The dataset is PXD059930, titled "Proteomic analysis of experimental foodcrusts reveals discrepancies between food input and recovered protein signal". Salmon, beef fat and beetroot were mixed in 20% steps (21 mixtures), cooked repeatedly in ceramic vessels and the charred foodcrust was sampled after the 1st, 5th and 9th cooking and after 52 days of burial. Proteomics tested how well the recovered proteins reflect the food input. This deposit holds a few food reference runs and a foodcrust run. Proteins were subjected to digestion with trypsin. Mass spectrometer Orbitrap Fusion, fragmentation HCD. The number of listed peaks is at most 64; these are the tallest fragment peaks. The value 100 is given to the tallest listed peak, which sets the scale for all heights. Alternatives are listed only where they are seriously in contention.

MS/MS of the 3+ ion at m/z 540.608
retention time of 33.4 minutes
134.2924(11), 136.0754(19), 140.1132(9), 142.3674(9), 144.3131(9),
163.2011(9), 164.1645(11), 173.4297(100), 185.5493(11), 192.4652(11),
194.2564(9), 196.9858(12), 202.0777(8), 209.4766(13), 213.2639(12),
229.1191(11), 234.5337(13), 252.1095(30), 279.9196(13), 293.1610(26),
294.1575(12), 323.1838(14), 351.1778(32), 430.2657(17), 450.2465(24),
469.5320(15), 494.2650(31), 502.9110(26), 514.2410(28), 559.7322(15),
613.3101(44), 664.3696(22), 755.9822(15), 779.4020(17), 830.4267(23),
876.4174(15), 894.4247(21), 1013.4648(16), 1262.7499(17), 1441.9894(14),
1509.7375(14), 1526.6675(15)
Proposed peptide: VGGHVYIDDGLM(+15.99)SLK, probability 0.99
Mods: oxidation on M12 | Backbone bonds with an ion: 8 of 14 | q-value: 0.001 | From protein: Pyruvate kinase (pk, B5DGU1) | Protein positions: 169-183 | Species: Salmo salar
Annotation:
134.2924(11) ?, 136.0754(19) imm(Y), 140.1132(9) ?, 142.3674(9) ?, 144.3131(9) ?,
163.2011(9) ?, 164.1645(11) ?, 173.4297(100) ?, 185.5493(11) ?, 192.4652(11) ?,
194.2564(9) ?, 196.9858(12) ?, 202.0777(8) ?, 209.4766(13) ?, 213.2639(12) ?,
229.1191(11) ?, 234.5337(13) ?, 252.1095(30) int(GGH), 279.9196(13) ?, 293.1610(26) ?,
294.1575(12) int(GHV), 323.1838(14) a(4), 351.1778(32) b(4), 430.2657(17) y(4)-CH4SO, 450.2465(24) b(5),
469.5320(15) ?, 494.2650(31) y(4), 502.9110(26) ?, 514.2410(28) ?, 559.7322(15) ?,
613.3101(44) b(6), 664.3696(22) y(6), 755.9822(15) ?, 779.4020(17) y(7), 830.4267(23) y(8)-CH4SO,
876.4174(15) y(8)-H2O, 894.4247(21) y(8), 1013.4648(16) b(10), 1262.7499(17) ?, 1441.9894(14) ?,
1509.7375(14) ?, 1526.6675(15) ?